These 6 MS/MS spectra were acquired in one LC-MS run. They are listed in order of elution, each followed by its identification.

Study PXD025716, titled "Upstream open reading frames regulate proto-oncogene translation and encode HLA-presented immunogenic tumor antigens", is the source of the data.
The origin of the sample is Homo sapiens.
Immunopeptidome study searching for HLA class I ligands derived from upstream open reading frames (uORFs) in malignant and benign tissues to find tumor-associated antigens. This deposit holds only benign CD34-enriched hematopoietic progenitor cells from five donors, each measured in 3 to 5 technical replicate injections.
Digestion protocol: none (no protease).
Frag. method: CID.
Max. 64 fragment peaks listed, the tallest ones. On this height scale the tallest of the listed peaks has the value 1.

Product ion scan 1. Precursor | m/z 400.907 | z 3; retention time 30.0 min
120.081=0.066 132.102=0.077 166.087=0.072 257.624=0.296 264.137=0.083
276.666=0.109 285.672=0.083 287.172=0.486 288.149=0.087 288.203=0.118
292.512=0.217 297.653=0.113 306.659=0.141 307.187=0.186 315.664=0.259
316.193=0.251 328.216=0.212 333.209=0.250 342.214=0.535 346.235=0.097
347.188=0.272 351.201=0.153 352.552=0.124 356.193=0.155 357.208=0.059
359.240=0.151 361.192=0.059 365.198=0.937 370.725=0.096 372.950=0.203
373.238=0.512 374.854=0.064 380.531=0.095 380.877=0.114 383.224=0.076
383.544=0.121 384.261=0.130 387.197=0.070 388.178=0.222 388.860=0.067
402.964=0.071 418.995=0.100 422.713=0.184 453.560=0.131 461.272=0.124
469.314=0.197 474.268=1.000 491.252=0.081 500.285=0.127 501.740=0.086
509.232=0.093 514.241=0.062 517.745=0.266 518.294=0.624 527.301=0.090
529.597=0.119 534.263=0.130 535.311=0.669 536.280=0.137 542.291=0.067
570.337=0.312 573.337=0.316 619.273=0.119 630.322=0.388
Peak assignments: 132.102 (y1 +L); 461.272 (y4 +SNK); 518.294 (y5 +G); 316.193 (y6^2 +I); 570.337 (b6); 285.672 (b6^2); 342.214 (b7^2 +I); 370.725 (b8^2 +G); 535.311 (b11^2 +SNK); 500.285 (y5-18); 307.187 (y6-18^2); 276.666 (b6-18^2); 333.209 (b7-18^2); 387.197 (int. GSNK)
Sequences that fit:
1. GRVGTVIGSNKL	0.90
Monoisotopic mass: 1199.6986 Da; Bond coverage: 4 of 11; Order taken from the database: G1-V6, S9-K11
Probable co-eluting peptide: GRVSTEVDARL [z=3] - 288.203 (y2); 359.240 (y3); 474.268 (y4); 573.337 (y5); 630.322 (b6)

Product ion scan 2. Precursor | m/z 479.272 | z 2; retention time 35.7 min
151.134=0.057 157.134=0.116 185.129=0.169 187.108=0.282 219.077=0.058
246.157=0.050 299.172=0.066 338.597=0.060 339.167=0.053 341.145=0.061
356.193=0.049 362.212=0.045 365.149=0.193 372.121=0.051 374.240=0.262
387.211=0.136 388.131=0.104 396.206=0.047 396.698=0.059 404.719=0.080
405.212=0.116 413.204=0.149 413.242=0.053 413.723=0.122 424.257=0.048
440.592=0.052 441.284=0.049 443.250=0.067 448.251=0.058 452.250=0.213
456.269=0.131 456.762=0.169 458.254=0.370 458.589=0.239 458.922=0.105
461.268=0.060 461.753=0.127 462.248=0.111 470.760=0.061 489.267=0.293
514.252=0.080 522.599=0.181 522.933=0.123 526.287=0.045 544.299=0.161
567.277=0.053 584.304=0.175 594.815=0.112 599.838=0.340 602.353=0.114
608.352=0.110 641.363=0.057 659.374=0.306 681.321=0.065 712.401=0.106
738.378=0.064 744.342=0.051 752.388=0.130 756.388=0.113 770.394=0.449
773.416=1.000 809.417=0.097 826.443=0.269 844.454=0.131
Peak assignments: 374.240 (y3 +NKL); 489.267 (y4 +D); 602.353 (y5 +L); 659.374 (y6 +G); 773.416 (y7 +N); 387.211 (y7^2); 844.454 (y8 +A); 185.129 (b2 +LA); 299.172 (b3 +N); 356.193 (b4 +G); 584.304 (b6 +LD); 826.443 (b8 +NK); 413.723 (b8^2); 641.363 (y6-18); 756.388 (y7-17); 339.167 (b4-17); 452.250 (b5-17); 567.277 (b6-17); 681.321 (b7-17); 809.417 (b8-17); 404.719 (b8-18^2); 405.212 (b8-17^2); 157.134 (a2); 470.760 (parent-17^2)
Sequences that fit:
1. LANGLDNKL	0.99
Monoisotopic mass: 956.5291 Da; Bond coverage: 7 of 8; Order taken from the database: N7-K8

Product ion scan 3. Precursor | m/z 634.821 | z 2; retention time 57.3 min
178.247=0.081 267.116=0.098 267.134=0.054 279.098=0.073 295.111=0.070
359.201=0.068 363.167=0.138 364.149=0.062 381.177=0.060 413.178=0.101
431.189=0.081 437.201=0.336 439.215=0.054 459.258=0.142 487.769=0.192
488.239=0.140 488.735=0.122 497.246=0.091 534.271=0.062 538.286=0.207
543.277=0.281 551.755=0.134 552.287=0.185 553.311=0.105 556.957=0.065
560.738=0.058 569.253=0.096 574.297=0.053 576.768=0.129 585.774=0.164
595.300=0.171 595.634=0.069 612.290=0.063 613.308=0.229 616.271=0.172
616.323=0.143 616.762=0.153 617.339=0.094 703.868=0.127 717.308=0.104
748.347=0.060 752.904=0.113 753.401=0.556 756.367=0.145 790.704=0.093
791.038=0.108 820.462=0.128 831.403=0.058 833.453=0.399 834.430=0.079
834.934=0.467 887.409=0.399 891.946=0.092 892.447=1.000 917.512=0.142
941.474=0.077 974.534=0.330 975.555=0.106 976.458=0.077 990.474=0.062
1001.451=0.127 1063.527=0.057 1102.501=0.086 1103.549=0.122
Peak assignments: 820.462 (y8); 917.512 (y9 +P); 459.258 (y9^2); 974.534 (y10 +G); 487.769 (y10^2); 295.111 (b2 +MY); 990.474 (b10); 1103.549 (b11 +L); 552.287 (b11^2); 543.277 (b11-18^2); 267.116 (a2)
Sequences that fit:
1. MYGPPGTGKTLF	0.90
Monoisotopic mass: 1267.6271 Da; Bond coverage: 5 of 11; Order taken from the database: M1-Y2, P5-T10

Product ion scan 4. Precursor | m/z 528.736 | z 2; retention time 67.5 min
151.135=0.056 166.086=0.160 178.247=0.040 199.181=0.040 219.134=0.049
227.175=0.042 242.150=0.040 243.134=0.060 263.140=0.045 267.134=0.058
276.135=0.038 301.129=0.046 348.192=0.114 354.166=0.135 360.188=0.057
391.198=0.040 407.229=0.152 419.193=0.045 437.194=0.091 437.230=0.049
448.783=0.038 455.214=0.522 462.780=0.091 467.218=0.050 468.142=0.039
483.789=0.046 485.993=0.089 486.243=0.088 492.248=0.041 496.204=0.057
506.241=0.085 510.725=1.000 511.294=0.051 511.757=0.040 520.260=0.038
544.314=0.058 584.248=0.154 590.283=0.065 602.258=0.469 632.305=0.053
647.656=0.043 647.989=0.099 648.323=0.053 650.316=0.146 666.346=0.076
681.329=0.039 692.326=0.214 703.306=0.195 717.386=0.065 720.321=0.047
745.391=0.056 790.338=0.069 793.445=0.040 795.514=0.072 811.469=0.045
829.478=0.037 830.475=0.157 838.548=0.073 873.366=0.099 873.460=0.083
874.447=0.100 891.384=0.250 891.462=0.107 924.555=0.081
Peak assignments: 166.086 (y1 +F); 267.134 (y2 +T); 354.166 (y3 +S); 455.214 (y4 +T); 301.129 (b2 +NW); 602.258 (b5 +DSV); 703.306 (b6 +T); 790.338 (b7 +S); 891.384 (b8 +T); 584.248 (b5-18)
Sequences that fit:
1. NWDSVTSTF	0.99
Monoisotopic mass: 1055.4560 Da; Bond coverage: 5 of 8; Order taken from the database: N1-W2, D3-V5

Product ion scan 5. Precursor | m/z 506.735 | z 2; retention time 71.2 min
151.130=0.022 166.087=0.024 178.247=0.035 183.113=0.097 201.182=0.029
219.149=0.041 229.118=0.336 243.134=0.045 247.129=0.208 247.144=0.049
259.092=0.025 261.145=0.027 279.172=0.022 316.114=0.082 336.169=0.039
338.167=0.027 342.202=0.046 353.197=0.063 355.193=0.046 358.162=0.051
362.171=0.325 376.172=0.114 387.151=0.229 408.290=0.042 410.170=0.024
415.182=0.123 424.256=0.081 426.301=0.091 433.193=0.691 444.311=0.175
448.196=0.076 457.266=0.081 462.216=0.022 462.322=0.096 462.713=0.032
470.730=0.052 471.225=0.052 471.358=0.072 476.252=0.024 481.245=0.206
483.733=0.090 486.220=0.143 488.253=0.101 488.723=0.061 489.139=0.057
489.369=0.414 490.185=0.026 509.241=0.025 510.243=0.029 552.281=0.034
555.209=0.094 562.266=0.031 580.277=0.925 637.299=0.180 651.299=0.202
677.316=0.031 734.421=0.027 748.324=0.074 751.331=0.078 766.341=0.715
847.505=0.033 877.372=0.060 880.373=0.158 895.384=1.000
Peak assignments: 247.129 (y2 +EV); 376.172 (y3 +E); 433.193 (y4 +G); 651.299 (y6 +FA); 247.144 (b2 +VF); 362.171 (b3 +D); 509.241 (b4 +F); 580.277 (b5 +A); 637.299 (b6 +G); 766.341 (b7 +E); 895.384 (b8 +E); 229.118 (y2-18); 358.162 (y3-18); 415.182 (y4-18); 486.220 (y5-18); 562.266 (b5-18); 748.324 (b7-18); 877.372 (b8-18); 219.149 (a2); 481.245 (a4); 552.281 (a5); 259.092 (int. EE); 316.114 (int. GEE); 387.151 (int. AGEE); 410.170 (int. FDF)
Sequences that fit:
1. VFDFAGEEV	0.99
Monoisotopic mass: 1011.4549 Da; Bond coverage: 7 of 8; Order taken from the database: V1-F2

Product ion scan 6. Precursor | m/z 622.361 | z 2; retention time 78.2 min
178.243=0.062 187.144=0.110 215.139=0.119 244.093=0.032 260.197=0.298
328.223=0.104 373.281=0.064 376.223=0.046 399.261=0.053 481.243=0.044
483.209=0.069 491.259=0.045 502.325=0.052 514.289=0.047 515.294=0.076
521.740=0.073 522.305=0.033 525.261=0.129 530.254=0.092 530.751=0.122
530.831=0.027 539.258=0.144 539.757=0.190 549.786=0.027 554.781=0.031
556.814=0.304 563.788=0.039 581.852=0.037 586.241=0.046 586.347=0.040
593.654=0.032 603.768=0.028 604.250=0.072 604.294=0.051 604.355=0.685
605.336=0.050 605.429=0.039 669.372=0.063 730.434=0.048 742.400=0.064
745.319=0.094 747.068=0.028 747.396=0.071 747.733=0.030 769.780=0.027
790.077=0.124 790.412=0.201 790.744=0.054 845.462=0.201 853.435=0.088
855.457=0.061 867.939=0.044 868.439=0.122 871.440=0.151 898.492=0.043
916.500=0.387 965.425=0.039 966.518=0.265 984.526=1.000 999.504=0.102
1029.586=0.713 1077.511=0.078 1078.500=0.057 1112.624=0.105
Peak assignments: 260.197 (y2 +KL); 373.281 (y3 +I); 502.325 (y4 +E); 730.434 (y6 +DL); 845.462 (y7 +D); 916.500 (y8 +A); 1029.586 (y9 +L); 515.294 (y9^2); 215.139 (b2 +TL); 328.223 (b3 +L); 399.261 (b4 +A); 514.289 (b5 +D); 742.400 (b7 +DL); 871.440 (b8 +E); 984.526 (b9 +I); 1112.624 (b10 +K); 556.814 (b10^2); 898.492 (y8-18); 853.435 (b8-18); 966.518 (b9-18); 187.144 (a2)
Sequences that fit:
1. TLLADDLEIKL	0.99
Monoisotopic mass: 1242.7071 Da; Bond coverage: 8 of 10; Order taken from the database: T1-L2, D6-L7